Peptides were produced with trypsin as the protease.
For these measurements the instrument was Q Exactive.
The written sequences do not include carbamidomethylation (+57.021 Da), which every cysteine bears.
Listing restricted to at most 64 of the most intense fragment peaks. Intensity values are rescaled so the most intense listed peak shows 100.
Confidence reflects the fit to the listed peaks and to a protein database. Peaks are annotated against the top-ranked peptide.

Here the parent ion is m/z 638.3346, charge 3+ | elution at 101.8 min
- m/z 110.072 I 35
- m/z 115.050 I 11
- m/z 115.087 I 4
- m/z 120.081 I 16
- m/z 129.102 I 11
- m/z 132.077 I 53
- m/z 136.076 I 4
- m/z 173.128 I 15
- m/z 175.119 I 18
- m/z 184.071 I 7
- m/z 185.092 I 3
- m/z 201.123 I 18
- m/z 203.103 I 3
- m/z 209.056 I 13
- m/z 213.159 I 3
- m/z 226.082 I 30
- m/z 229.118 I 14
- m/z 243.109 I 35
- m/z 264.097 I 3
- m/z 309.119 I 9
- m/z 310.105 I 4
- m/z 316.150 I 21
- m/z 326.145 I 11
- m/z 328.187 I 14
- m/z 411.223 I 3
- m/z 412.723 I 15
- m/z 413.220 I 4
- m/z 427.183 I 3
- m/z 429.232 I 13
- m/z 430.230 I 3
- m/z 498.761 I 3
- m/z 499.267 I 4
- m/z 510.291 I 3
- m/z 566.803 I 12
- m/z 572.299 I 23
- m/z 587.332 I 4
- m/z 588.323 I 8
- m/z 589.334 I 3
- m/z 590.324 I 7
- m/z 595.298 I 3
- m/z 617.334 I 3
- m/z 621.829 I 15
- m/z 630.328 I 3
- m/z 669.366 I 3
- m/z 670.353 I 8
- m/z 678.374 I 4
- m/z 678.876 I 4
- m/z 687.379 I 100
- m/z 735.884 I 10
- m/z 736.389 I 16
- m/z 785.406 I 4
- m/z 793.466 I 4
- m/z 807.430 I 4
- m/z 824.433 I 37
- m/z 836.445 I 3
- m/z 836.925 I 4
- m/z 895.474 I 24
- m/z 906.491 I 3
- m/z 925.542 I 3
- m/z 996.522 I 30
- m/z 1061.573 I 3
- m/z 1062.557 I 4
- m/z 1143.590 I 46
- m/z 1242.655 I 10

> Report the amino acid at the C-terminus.
Arginine, R.

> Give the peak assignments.
- 110.072: imm. H
- 120.081: imm. F
- 173.128: int TV-CO
- 175.119: y1
- 201.123: int TV
- 213.159: int LV
- 226.082: b2-NH3
- 229.118: int DL
- 243.109: b2
- 316.150: int TVD
- 326.145: b3-H2O
- 328.187: int VDL
- 412.723: y7++
- 429.232: int TVDL
- 498.761: y9++
- 499.267: y9++ iso1
- 572.299: y10++
- 590.324: y5
- 621.829: y11++
- 669.366: y6-H2O
- 670.353: y6-NH3
- 678.374: y12++
- 678.876: y12++ iso1
- 687.379: y6
- 735.884: y13++
- 736.389: y13++ iso1
- 824.433: y7
- 895.474: y8
- 996.522: y9
- 1143.590: y10
- 1242.655: y11

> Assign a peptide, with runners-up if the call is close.
NQTVDLVFTAHPTQSVR (very high, 99%)

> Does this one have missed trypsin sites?
Missed sites: 0.

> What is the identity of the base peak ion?
Ion: y6. m/z: 687.379. Corresponds to the last 6 residues (PTQSVR), charge 1+.

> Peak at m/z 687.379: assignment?
That's y6 at m/z 687.379, in other words the last 6 residues (PTQSVR), charge 1+.

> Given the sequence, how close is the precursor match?
The expected m/z is 638.3340, making the error +0.9 ppm.